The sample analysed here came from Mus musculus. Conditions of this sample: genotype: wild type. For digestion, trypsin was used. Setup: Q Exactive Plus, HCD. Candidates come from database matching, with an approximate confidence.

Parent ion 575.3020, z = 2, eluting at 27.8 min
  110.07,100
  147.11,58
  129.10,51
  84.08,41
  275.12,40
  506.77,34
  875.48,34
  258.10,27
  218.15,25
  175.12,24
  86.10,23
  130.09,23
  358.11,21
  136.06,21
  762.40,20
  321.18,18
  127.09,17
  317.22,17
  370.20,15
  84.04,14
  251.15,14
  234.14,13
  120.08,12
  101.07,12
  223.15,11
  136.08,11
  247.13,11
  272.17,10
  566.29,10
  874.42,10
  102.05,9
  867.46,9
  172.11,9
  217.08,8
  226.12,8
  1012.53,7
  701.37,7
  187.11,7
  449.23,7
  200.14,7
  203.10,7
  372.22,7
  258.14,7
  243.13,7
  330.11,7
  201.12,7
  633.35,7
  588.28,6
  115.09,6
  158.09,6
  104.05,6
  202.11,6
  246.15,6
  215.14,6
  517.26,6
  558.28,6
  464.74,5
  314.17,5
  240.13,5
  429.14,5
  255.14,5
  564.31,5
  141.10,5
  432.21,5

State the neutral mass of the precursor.
It comes to 1148.589 Da, via (m/z − 1.00728) × 2.

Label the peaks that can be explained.
147.11 [y1 +K], 234.14 [y2 +S], 321.18 [y3 +S], 449.23 [y4 +Q], 633.35 [y6 +AL], 762.40 [y7 +E], 875.48 [y8 +L], 1012.53 [y9 +H], 506.77 [y9^2+], 275.12 [b2 +HH], 517.26 [b4 +LE], 588.28 [b5 +A], 701.37 [b6 +L], 129.10 [y1-H2O], 130.09 [y1-NH3], 432.21 [y4-NH3], 370.20 [b3-H2O], 247.13 [a2], 566.29 [precursor-H2O^2+], 215.14 [internal LE-CO], 223.15 [internal HL-CO], 243.13 [internal LE], 251.15 [internal HL], 314.17 [internal LEA], 84.04 [E-H2O immonium], 84.08 [K-NH3 immonium], 86.10 [L/I immonium], 101.07 [Q immonium], 102.05 [E immonium], 110.07 [H immonium]

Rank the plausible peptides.
HHLEALQSSK (confidence 99%)

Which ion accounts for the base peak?
m/z: 110.07 | Ion: H immonium | Description: the immonium ion of histidine

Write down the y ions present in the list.
y1, y2, y3, y4, y6, y7, y8 and y9.

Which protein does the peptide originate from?
Amphiphysin (Amph, Q7TQF7), residues 150 to 159; the same sequence is also encoded elsewhere (other genes: 1).

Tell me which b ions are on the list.
b2, b4, b5 and b6.